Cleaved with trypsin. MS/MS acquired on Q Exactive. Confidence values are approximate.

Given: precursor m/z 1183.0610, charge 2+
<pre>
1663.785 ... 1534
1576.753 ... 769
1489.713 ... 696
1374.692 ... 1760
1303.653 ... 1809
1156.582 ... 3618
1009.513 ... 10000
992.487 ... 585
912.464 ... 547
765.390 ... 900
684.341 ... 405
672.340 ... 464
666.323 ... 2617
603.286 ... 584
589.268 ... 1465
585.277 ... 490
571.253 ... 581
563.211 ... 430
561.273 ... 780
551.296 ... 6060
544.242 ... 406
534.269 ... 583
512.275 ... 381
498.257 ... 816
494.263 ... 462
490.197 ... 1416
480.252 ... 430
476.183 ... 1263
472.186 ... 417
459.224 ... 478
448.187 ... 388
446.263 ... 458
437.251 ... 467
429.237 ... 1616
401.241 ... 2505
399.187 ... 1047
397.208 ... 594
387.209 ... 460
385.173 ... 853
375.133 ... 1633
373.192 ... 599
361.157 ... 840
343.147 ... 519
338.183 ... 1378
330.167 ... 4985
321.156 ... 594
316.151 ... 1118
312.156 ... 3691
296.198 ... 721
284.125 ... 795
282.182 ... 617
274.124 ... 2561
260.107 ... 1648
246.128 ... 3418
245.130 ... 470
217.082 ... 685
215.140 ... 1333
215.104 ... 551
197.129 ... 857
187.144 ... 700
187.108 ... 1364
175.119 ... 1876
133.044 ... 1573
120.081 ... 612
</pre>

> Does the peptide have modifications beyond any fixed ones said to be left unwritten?
Yes. Modification list: carbamidomethylation on C5.

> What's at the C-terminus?
Residue: arginine (R).

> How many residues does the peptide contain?
20 residues in total.

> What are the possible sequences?
1. LTDVC[Carbamidomethyl]ISSDAFFPFVDNVYR - 0.99

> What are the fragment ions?
120.08  imm(F)
133.04  imm(C(cam))
175.12  y1
187.11  int(DV-28)
187.14  a2
197.13  b2-18
215.10  int(DV)
215.14  b2
217.08  int(TD)
245.13  int(FP)
246.13  int(C[Carbamidomethyl]I-28)
260.11  int(VC[Carbamidomethyl])
274.12  int(C[Carbamidomethyl]I)
312.16  b3-18
316.15  int(TDV)
321.16  y2-17
330.17  b3
338.18  y2
343.15  int(C[Carbamidomethyl]IS-18)
361.16  int(C[Carbamidomethyl]IS)
373.19  int(VC[Carbamidomethyl]I)
375.13  int(DVC[Carbamidomethyl])
401.24  a4
429.24  b4
437.25  y3
448.19  int(C[Carbamidomethyl]ISS)
459.22  int(PFVD)
476.18  int(TDVC[Carbamidomethyl])
534.27  y4-17
551.30  y4
561.27  a5
571.25  b5-18
589.27  b5
666.32  y5
672.34  int(PFVDNV)
684.34  b6-18
765.39  y6
912.46  y7
992.49  y8-17
1009.51  y8
1156.58  y9
1303.65  y10
1374.69  y11
1489.71  y12
1576.75  y13
1663.79  y14

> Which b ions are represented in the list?
b2, b3, b4 and b5.

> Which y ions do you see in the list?
y1, y2, y3, y4, y5, y6, y7, y8, y9, y10, y11, y12, y13 and y14.

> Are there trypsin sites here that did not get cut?
None were missed.

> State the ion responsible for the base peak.
That's y8 at m/z 1009.513, in other words the last 8 residues (PFVDNVYR), charge 1+.